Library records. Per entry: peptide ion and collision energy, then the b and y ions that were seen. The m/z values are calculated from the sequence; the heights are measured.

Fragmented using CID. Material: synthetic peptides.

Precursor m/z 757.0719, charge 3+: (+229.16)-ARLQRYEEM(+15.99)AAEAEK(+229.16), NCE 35
301.207 3 = b1
376.276 62 = y1
427.780 22 = b5++
457.308 11 = b2
505.318 32 = y2
509.311 14 = b6++
562.279 3 = y8++
570.393 3 = b3
573.833 100 = b7++
576.355 92 = y3
626.800 3 = y9++
638.354 86 = b8++
698.451 24 = b4
705.398 78 = y4
708.332 11 = y10++
711.872 19 = b9++
747.390 5 = b10++
776.435 41 = y5
782.909 8 = b11++
786.382 5 = y11++
847.472 95 = y6
850.412 3 = y12++
854.552 5 = b5
882.949 14 = b13++
906.954 38 = y13++
947.470 62 = b14++
985.004 3 = y14++
994.508 30 = y7
1017.616 43 = b6
1123.550 11 = y8
1146.658 3 = b7
1415.656 3 = y10

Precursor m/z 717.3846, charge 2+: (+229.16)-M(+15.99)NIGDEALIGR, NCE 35
529.346 33 = y5
658.388 100 = y6
776.381 50 = b5
830.437 17 = y8
1057.564 17 = y10

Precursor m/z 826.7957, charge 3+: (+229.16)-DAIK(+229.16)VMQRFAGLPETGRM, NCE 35
345.197 16 = b1
416.234 3 = b2
443.792 6 = b4++
464.229 35 = y4
493.326 6 = b5++
529.318 10 = b3
558.846 6 = b6++
622.875 6 = b7++
681.851 6 = y12++
690.324 23 = y6
700.926 23 = b8++
747.371 10 = y13++
774.460 19 = b9++
796.905 13 = y14++
803.408 10 = y7
809.979 16 = b10++
838.490 19 = b11++
860.429 16 = y8
886.576 19 = b4
895.032 55 = b12++
931.467 10 = y9
943.558 6 = b13++
975.534 13 = y15++
985.645 6 = b5
1008.079 100 = b14++
1032.076 6 = y16++
1058.603 13 = b15++
1067.595 52 = y17++
1078.535 23 = y10
1087.114 13 = b16++
1116.685 13 = b6

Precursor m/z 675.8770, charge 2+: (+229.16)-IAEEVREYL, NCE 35
295.165 3 = y2
340.192 1 = y5++
343.254 32 = b1
414.291 23 = b2
464.277 40 = b6++
504.753 3 = y8++
528.798 36 = b7++
543.334 69 = b3
580.309 7 = y4
610.330 100 = b8++
679.377 11 = y5
771.445 18 = b5
808.420 21 = y6
927.546 1 = b6
937.463 11 = y7
1008.500 63 = y8